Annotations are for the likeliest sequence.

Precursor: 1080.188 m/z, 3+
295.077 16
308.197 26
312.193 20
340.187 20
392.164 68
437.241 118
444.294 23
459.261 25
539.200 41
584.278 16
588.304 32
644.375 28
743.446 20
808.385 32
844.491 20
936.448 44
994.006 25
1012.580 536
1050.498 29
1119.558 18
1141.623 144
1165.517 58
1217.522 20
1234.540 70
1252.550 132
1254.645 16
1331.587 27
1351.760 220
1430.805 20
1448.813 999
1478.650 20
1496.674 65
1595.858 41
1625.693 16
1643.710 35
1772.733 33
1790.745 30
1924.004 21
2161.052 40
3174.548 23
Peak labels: 1448.813: y14, 1012.580: y10, 1351.760: y13, 1141.623: y11, 1252.550: b11, 437.241: int. PPLE, 1234.540: b11-H2O, 392.164: int. PFM(ox), 1496.674: b13, 1165.517: b10, 936.448: b8, 1595.858: y15, 539.200: int. PFM(ox)M(ox), 1643.710: b14, 1772.733: b15-H2O, 808.385: b7, 588.304: b5, 1790.745: b15, 1050.498: b9, 644.375: y6, 1331.587: b12-H2O, 308.197: int. PPL, 459.261: b4, 994.006: y18^2, 444.294: y4, 1430.805: y14-H2O, 340.187: int. PLE, 312.193: b3, 743.446: y7, 1478.650: b13-H2O, 844.491: y8, 1625.693: b14-H2O, 295.077: int. M(ox)M(ox)
Shortlist:
  TPLFEGYQNDSPFM(ox)M(ox)PPLEPATVAEAVVR [firm]
Elemental formula: C145H220N34O46S2
Explained intensity: 95%
Backbone bonds with an ion: 18 of 28
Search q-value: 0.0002
Protein match: Short-chain dehydrogenase/reductase 3 (SMACR_00403, A0A8S8ZT42)
Position in protein: 272-300
Precursor neutral mass: 3237.542 Da
Order taken from the database: T1-L3, G6-Y7, P12-F13, P17-L18, P20-A21, A24-E25, A26-R29

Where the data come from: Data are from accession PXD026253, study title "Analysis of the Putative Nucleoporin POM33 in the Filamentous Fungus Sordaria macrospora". The specimen is from Sordaria macrospora. For digestion, trypsin was used. Measured on Q Exactive HF. Peaks come from MaxQuant's processed lists, in which most multiply charged fragments are given as 1+.